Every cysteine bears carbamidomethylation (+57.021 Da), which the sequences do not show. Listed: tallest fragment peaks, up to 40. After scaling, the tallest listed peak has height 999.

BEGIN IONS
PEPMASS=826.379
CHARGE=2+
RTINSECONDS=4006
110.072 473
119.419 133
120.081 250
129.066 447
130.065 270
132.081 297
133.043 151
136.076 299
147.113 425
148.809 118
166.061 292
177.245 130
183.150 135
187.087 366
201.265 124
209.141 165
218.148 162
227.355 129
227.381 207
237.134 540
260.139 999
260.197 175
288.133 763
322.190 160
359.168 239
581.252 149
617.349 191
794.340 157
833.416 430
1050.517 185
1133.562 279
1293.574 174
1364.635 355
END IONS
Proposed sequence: TWACSNVSENGWLK
Certainty: confident
Mods: only the fixed ones; Chemical formula: C72H106N20O23S; Monoisotopic mass: 1650.7460 Da; Matched intensity: 45%; From protein: Epithelial membrane protein 3 (EMP3, P54852); Residues: 51-64; Species: Homo sapiens; Order not fixed by the main ion series: T1-W2, S5-V7, S8-E9, N10-W12
Fragment ions: {"133.043": "imm. C(cam)", "147.113": "y1", "260.139": "a2", "260.197": "y2", "288.133": "b2", "359.168": "b3", "617.349": "y5", "833.416": "y7", "1133.562": "y10", "1293.574": "y11", "1364.635": "y12"}

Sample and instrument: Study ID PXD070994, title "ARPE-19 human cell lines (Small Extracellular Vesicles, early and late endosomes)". Derived from Homo sapiens. Sample details: strain: ARPE-19; material: late endosomes; genotype: wild type. The digest was prepared with trypsin. The mass spectrometer was Q Exactive HF.